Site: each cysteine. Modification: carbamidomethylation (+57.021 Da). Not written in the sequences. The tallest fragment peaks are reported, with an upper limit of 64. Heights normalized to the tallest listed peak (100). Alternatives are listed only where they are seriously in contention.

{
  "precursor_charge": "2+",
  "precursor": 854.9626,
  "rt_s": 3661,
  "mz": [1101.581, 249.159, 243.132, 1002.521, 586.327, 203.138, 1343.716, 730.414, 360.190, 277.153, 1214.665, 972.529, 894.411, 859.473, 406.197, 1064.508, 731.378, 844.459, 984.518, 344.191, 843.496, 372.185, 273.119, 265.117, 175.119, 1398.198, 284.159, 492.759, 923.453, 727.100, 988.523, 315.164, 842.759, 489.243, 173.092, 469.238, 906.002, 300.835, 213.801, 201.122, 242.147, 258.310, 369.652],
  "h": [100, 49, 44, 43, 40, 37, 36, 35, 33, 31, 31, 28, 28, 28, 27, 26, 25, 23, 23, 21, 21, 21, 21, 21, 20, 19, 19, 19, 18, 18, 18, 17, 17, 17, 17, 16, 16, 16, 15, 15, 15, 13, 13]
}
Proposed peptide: VGSGAPVYLSAVLEYLA (confidence 0.99)
Chemical formula: C80H125N17O24
Precursor mass error: +1.4 ppm
Explained intensity: 41%
Bond coverage: 9 of 16
Peptide ends: one end was not made by the enzyme
Assigned peaks: y2 = 203.138 | b5 = 372.185 | b6 = 469.238 | b8 = 731.378 | b9 = 844.459 | b11 = 1002.521 | b12 = 1101.581 | b13 = 1214.665 | b14 = 1343.716 | b11-H2O = 984.518 | a5 = 344.191 | int(GSGA) = 273.119 | int(PVY) = 360.190 | int(LEY) = 406.197

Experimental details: Sampled organism(s): Nicotiana benthamiana. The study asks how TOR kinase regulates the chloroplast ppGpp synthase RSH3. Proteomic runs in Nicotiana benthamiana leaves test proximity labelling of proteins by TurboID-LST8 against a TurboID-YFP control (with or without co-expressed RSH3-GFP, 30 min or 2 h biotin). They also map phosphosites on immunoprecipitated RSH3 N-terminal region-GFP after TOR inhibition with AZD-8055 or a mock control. The sample: material: leaf; treatment: AZD-8055 (TOR inhibitor); dose: 10 µM. Digestion enzyme: trypsin. Instrument: Q Exactive, HCD.